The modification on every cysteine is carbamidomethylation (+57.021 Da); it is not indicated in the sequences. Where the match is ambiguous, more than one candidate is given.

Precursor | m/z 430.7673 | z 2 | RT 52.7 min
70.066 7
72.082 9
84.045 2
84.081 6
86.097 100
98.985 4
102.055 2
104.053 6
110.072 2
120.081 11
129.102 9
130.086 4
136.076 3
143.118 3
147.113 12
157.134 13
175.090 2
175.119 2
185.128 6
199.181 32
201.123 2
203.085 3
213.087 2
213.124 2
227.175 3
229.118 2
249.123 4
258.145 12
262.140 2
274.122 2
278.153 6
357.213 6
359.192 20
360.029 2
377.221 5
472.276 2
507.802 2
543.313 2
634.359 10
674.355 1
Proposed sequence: LISAVVMK
Est. probability: 95%
Modifications: none; Molecular formula: C39H73N9O10S; Calculated monoisotopic mass: 859.5201 Da; Mass error: -0.1 ppm; Protein match: Protein transport protein Sec31A (sec31a, A0A8C4HUC2); Location: 748-755; Organism: Dicentrarchus labrax
Fragment matches:
147.113,y1
278.153,y2
377.221,y3
634.359,y6
227.175,b2
129.102,y1-H2O
130.086,y1-NH3
199.181,a2
201.123,internal IS
258.145,internal SAV
357.213,internal SAVV
72.082,imm. V
84.081,imm. K-NH3
86.097,imm. L/I
104.053,imm. M

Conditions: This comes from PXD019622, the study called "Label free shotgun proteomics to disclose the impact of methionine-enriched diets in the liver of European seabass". The sample is from Dicentrarchus labrax. Protease used: trypsin. Instrument of acquisition: Q Exactive.